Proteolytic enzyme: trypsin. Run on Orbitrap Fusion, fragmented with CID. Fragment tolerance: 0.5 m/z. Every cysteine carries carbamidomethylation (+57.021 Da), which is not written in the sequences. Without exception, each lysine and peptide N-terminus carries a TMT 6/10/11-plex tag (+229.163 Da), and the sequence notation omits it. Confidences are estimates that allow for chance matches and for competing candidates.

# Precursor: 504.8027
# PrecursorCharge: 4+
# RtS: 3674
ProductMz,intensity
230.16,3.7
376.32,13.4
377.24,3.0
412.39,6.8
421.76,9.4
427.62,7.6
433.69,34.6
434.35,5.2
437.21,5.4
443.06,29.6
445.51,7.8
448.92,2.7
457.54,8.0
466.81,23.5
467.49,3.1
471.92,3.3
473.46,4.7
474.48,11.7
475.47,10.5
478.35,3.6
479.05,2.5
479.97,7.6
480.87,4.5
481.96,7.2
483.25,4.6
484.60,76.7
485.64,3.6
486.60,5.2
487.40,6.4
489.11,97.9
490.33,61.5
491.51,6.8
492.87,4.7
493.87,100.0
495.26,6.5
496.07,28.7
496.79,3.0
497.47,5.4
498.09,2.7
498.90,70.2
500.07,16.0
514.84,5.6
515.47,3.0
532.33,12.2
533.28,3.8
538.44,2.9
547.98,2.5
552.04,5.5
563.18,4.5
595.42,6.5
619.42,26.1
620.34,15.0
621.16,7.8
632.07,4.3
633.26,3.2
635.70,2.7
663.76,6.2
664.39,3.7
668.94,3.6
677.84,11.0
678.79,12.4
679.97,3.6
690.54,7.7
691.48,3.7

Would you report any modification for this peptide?
Yes, the following: oxidation on M6.

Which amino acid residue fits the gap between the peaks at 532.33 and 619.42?
Difference 87.09, in line with serine (S) (residue mass 87.03).

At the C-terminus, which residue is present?
Lysine [K].

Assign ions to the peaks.
376.32 = y1 +K; 532.33 = y3 +GV; 619.42 = y4 +S; 466.81 = b9(3+); 443.06 = b4(2+) or b8(3+); 377.24 = y1+i; 533.28 = y3+i

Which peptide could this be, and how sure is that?
KSPLAM(ox)SHASGVK, confident, 99%

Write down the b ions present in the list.
b9.